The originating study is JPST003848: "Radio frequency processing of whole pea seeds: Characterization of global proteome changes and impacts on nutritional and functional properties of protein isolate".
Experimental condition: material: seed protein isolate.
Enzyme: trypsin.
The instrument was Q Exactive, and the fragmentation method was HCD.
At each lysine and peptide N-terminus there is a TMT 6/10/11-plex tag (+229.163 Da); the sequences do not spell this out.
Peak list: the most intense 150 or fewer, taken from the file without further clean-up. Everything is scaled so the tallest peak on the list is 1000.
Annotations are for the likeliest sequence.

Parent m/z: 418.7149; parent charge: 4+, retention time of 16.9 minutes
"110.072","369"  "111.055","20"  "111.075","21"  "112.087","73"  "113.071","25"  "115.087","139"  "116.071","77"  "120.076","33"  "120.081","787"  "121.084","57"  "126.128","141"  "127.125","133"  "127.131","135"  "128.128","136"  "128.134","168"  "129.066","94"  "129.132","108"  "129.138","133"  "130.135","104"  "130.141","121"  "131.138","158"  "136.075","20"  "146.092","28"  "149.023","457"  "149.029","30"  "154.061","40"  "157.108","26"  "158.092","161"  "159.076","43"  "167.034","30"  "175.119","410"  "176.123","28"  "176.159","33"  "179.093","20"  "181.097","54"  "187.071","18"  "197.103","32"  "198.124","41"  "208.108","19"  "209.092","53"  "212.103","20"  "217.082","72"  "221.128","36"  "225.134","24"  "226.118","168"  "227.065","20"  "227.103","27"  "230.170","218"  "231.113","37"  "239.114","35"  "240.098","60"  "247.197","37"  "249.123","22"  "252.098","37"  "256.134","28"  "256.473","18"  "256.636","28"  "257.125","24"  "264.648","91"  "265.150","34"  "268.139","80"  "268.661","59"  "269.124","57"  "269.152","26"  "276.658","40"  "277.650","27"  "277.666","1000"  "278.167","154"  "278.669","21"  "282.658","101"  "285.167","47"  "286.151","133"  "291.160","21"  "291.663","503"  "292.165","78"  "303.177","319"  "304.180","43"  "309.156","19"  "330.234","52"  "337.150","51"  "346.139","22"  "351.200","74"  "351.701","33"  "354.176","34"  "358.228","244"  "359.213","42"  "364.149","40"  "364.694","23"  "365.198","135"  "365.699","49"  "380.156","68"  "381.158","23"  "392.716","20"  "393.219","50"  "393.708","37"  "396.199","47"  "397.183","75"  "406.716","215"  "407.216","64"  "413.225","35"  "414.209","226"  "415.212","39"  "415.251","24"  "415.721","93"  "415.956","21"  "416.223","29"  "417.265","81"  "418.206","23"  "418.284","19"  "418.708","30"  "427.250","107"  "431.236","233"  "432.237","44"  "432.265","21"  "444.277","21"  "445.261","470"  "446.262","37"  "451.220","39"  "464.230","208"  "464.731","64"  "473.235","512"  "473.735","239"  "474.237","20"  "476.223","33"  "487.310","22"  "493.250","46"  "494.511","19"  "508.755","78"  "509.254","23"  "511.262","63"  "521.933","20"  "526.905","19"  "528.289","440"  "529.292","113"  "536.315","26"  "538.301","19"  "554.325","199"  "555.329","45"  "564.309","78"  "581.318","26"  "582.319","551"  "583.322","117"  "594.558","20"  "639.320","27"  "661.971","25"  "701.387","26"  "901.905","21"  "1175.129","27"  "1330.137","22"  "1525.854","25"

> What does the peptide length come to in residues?
12 residues.

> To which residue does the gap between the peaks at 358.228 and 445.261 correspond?
Gap of 87.033 observed, consistent with residue mass 87.032 for serine (S).

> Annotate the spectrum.
immonium H 110.072
immonium H M+1 111.075
immonium R-NH3 112.087
immonium F 120.081
immonium F M+1 121.084
reporter ion 126.128
reporter ion 127.125
reporter ion 127.131
reporter ion 128.128
reporter ion 128.134
reporter ion 129.132
reporter ion 129.138
reporter ion 130.135
reporter ion 130.141
reporter ion 131.138
y1-H2O 157.108
y1-NH3 158.092
internal DA-CO 159.076
y1 175.119
y1 M+1 176.123
internal DA 187.071
internal QP-CO 198.124
internal TD 217.082
internal FT-CO 221.128
internal QP 226.118
tag ion 230.170
internal FT-H2O 231.113
internal FT 249.123
y4-NH3^2 256.134
internal QQ 257.125
y4^2 264.648
y4^2 M+1 265.150
b3-H2O^2 282.658
y2-H2O 285.167
y2-NH3 286.151
b3^2 291.663
b3^2 M+1 292.165
y2 303.177
y2 M+1 304.180
a1 330.234
internal FTD-H2O 346.139
internal QPQ 354.176
b1 358.228
internal FTD 364.149
b4^2 365.198
b4^2 M+1 365.699
b5-H2O^2 406.716
b5-H2O^2 M+1 407.216
y3-H2O 413.225
parent-H2O^4 414.209
b5^2 415.721
b5^2 M+1 416.223
b2-H2O 427.250
y3 431.236
y3 M+1 432.237
b2 445.261
b2 M+1 446.262
b6-H2O^2 464.230
b6-H2O^2 M+1 464.731
b6^2 473.235
b6^2 M+1 473.735
b6^2 M+2 474.237
b7^2 508.755
b7^2 M+1 509.254
y4-NH3 511.262
y4 528.289
y4 M+1 529.292
a3 554.325
a3 M+1 555.329
b3-H2O 564.309
b3 582.319
b3 M+1 583.322
y5-NH3 639.320

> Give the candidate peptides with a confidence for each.
QSHFTDAQPQQR [very high, 99%]

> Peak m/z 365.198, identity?
Peak at m/z 365.198, assigned b4^2: the first 4 residues (QSHF), charge 2+.